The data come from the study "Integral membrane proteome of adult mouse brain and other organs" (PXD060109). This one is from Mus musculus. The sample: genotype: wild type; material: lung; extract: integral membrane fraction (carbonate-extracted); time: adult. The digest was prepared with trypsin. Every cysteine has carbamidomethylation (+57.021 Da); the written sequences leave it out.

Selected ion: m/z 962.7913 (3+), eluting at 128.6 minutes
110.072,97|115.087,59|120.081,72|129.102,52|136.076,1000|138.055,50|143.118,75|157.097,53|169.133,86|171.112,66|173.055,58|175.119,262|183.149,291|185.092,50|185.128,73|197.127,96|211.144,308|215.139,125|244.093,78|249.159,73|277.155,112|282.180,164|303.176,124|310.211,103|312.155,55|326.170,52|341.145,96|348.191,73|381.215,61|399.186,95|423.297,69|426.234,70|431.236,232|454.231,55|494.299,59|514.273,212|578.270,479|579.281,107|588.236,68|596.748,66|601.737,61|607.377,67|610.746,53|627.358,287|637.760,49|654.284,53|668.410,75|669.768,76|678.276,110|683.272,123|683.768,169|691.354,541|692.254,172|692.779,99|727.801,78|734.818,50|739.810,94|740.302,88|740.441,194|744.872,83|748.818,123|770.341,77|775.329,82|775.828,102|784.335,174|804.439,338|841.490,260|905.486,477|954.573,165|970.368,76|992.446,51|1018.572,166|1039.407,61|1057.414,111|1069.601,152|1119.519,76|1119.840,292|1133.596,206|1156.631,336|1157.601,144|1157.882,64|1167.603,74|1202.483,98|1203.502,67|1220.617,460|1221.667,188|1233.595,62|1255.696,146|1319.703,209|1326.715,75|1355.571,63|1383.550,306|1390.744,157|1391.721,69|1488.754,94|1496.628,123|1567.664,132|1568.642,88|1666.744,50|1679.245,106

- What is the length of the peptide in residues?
  Residue count: 26.

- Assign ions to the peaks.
  175.119,y(1) +R
303.176,y(2) +Q
431.236,y(3) +Q
578.270,y(4) +M[Oxidation]
691.354,y(5) +L
804.439,y(6) +L
905.486,y(7) +T
1018.572,y(8) +L
1133.596,y(9) +D
1319.703,y(11) +VS
1390.744,y(12) +A
173.055,b(2) +GD
654.284,b(7)
1057.414,b(11)
610.746,b(12)^2 +Y
1383.550,b(13) +Y
1496.628,b(14) +L
748.818,b(14)^2
1567.664,b(15) +A
784.335,b(15)^2
1666.744,b(16) +V
514.273,y(4)-64
627.358,y(5)-64
740.441,y(6)-64
841.490,y(7)-64
954.573,y(8)-64
1069.601,y(9)-64
1156.631,y(10)-64
1255.696,y(11)-64
1039.407,b(11)-18
601.737,b(12)-18^2
683.272,b(13)-18^2
683.768,b(13)-17^2
739.810,b(14)-18^2
740.302,b(14)-17^2
775.329,b(15)-18^2
775.828,b(15)-17^2
143.118,internal GL-28
171.112,internal GL
185.128,internal LA
197.127,internal LT-18
215.139,internal LT
249.159,internal YL-28
277.155,internal YL
348.191,internal YLA
110.072,imm. H
136.076,imm. Y

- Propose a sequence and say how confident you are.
  #1 GDSGLSHSDNSYYLAVSDLTLLM[Oxidation]QQR, 99%

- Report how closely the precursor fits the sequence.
  Against the calculated m/z of 962.7907, the error is +0.7 ppm.